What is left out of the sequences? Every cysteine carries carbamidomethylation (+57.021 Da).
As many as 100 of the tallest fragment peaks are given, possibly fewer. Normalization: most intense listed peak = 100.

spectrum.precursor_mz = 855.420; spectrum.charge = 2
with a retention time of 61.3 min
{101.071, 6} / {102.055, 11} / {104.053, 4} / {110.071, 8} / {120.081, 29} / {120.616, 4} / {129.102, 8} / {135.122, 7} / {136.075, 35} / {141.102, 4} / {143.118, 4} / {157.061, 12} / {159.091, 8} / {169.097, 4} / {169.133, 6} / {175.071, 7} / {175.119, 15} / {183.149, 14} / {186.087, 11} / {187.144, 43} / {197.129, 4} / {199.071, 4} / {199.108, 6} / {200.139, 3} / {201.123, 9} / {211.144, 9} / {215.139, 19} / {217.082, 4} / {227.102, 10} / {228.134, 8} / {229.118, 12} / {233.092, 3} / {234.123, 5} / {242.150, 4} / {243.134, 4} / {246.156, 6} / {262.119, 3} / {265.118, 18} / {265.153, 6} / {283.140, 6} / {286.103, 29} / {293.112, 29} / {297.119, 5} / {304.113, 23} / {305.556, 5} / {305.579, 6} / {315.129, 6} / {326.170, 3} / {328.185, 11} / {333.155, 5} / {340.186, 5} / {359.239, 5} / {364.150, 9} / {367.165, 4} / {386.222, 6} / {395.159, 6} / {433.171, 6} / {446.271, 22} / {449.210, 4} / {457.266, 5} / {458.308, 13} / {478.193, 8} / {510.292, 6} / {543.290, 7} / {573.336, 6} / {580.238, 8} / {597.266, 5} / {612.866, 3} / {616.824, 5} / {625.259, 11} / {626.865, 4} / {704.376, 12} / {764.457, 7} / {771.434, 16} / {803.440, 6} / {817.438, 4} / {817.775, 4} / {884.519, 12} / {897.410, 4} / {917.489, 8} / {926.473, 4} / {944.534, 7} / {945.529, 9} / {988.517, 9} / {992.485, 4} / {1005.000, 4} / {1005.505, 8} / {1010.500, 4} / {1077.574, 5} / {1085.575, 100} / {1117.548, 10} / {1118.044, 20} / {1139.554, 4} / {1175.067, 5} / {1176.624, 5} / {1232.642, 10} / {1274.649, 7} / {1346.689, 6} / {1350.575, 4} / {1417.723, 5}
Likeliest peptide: YEANFPANVMDVIAR 0.99
Chemical formula: C76H116N20O23S
Theoretical neutral mass: 1708.8243 Da
Matched intensity: 42%
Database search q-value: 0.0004
Observed mass: 1708.825 Da
Termini: one end was not made by the enzyme
Peak identities: 102.055 -> imm. E, 104.053 -> imm. M, 120.081 -> imm. F, 136.075 -> imm. Y, 175.119 -> y1, 246.156 -> y2, 265.118 -> a2, 283.140 -> int. PAN, 293.112 -> b2, 297.119 -> int. EAN-H2O, 315.129 -> int. EAN, 328.185 -> int. DVI, 333.155 -> int. ANF, 359.239 -> y3, 364.150 -> b3, 458.308 -> y4, 478.193 -> b4, 543.290 -> y10^2, 573.336 -> y5, 597.266 -> a5, 616.824 -> y11^2, 625.259 -> b5, 704.376 -> y6, 803.440 -> y7, 917.489 -> y8, 988.517 -> y9, 1085.575 -> y10, 1232.642 -> y11, 1346.689 -> y12, 1417.723 -> y13

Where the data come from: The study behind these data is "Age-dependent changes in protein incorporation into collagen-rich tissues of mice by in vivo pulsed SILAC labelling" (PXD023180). The sample is from Mus musculus. The sample: treatment: pulsed SILAC heavy lysine diet. Protein cleavage by trypsin. The fragments were produced by HCD.